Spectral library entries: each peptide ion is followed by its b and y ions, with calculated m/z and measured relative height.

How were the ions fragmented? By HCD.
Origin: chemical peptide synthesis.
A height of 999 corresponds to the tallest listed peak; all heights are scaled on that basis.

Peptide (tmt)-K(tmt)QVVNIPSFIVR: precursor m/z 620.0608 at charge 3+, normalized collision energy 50
175.12 699 y1
274.19 100 y2
294.22 310 b1++
358.25 989 b2++
387.27 70 y3
407.78 609 b3++
457.32 380 b4++
514.34 999 b5++
534.34 70 y4
570.88 100 b6++
587.43 220 b1
621.37 110 y5
715.49 180 b2
718.42 350 y6
814.56 100 b3
831.51 60 y7
913.62 50 b4
945.55 70 y8
1027.67 110 b5
1044.62 50 y9

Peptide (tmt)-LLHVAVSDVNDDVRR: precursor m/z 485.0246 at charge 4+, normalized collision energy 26
175.12 23 y1
215.65 159 y3++
273.16 45 y4++
297.20 500 b3++
346.74 227 b4++
382.26 204 b5++
431.79 45 b6++
437.23 159 y7++
456.34 182 b2
494.74 23 y8++
532.82 114 b8++
538.26 250 y9++
587.79 409 y10++
593.40 295 b3
623.31 999 y11++
672.85 250 y12++
696.89 23 b11++
754.40 45 b12++

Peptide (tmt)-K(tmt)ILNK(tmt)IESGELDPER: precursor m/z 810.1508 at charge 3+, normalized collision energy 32
175.12 130 y1
401.21 989 y3
587.43 20 b1
629.33 20 y5
642.95 40 b5++
699.49 50 b6++
700.51 20 b2
764.02 90 b7++
807.53 20 b8++
836.04 10 b9++
900.56 60 b10++
902.42 20 y8
957.11 30 b11++
1014.62 999 b12++
1127.67 40 b14++

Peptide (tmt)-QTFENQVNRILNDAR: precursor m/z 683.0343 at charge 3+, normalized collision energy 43
120.08 190 imm. F
175.12 390 y1
246.16 999 y2
358.23 190 b1
361.18 20 y3
459.28 230 b2
475.23 30 y4
588.31 70 y5
606.34 140 b3
673.85 20 b9++
701.39 50 y6
735.39 170 b4
849.43 90 b5
901.47 20 b13++
977.49 40 b6
1190.60 20 b8

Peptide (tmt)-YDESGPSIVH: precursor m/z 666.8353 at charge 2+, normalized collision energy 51
156.08 999 y1
255.15 60 y2
393.23 130 b1
508.26 519 b2
637.30 230 b3
724.34 190 b4
781.36 230 b5
878.41 30 b6
965.44 20 b7

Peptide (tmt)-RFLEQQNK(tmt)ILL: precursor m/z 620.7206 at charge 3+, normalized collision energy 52
132.10 123 y1
193.64 999 b1++
245.19 160 y2
267.17 284 b2++
323.72 173 b3++
358.27 86 y3
386.27 999 b1
388.24 851 b4++
452.27 493 b5++
533.34 234 b2
573.32 321 b7++
646.42 234 b3
737.95 49 y10++
775.47 801 b4
903.52 407 b5
1031.58 111 b6
1145.63 407 b7

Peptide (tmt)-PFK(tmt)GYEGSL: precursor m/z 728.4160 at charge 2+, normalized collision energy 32
132.10 30 y1
219.13 40 y2
276.16 10 y3
327.22 10 b1
405.20 10 y4
444.79 120 b4++
474.29 90 b2
526.32 310 b5++
568.26 10 y5
590.84 999 b6++
619.35 380 b7++
662.87 519 b8++
831.55 30 b3
888.57 20 b4
982.54 60 y7
1051.63 20 b5
1129.61 40 y8
1180.68 20 b6

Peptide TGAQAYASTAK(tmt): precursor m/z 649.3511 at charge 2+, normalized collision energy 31
159.08 80 b2
230.11 130 b3
358.17 180 b4
376.28 230 y1
429.21 260 b5
447.31 280 y2
548.36 310 y3
592.27 120 b6
635.39 909 y4
663.31 80 b7
706.43 999 y5
869.49 749 y6
940.53 320 y7

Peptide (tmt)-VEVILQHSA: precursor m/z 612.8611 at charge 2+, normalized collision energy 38
177.09 60 y2
314.15 549 y3
329.24 170 b1
442.20 30 y4
458.28 370 b2
524.82 130 b7++
555.29 20 y5
557.35 779 b3
568.34 120 b8++
670.43 999 b4
783.52 629 b5
911.58 490 b6

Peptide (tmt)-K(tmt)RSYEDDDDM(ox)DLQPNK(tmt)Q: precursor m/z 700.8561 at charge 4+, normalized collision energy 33
147.08 40 y1
358.22 360 y4++
413.24 80 b6+++
451.58 30 b7+++
489.92 30 b8+++
504.33 90 y2
528.26 100 b9+++
561.84 20 b5++
577.27 70 b10+++
615.62 749 b11+++
618.38 110 y3
619.35 120 b6++
653.31 90 b12+++
676.86 70 b7++
696.00 90 b13+++
715.43 999 y4
734.38 80 b8++
791.89 180 b9++
843.49 50 y5
865.41 60 b10++
922.92 539 b11++
979.46 130 b12++
1043.49 110 b13++